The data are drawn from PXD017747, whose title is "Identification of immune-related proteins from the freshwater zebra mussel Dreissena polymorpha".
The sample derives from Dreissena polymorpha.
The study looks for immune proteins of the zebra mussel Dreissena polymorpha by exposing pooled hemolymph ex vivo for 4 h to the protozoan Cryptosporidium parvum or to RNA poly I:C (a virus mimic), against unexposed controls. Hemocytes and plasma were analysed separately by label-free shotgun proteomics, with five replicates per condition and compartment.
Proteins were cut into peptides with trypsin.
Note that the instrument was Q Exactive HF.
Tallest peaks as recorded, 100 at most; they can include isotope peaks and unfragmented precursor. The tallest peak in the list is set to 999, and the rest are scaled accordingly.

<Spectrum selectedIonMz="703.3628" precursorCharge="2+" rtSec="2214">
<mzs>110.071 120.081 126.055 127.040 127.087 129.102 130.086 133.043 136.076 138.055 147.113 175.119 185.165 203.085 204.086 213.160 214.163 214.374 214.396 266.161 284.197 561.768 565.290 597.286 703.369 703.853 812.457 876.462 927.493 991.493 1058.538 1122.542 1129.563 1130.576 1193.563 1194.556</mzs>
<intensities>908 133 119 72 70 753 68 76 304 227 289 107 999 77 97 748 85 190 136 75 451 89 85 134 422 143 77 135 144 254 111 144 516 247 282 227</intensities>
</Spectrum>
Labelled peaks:
147.113: y1
876.462: y7
991.493: y8
561.768: y9(2+)
1193.563: y10
597.286: y10(2+)
213.160: b2
284.197: b3
129.102: y1-18
130.086: y1-17
927.493: y8-64
1058.538: y9-64
1129.563: y10-64
565.290: y10-64(2+)
185.165: a2
203.085: int(AM)
214.163: b2 iso1
1130.576: y10-64 iso1
Peptide: VLAMDESM[+15.9949]RPIK (prob. 0.90)
Mods: oxidation on M8
Error: +0.4 ppm
Intensity explained: 61%
Bonds covered: 5 of 11
Measured neutral mass: 1404.711 Da
Order not shown by the fragments: V1-L2, E6-I11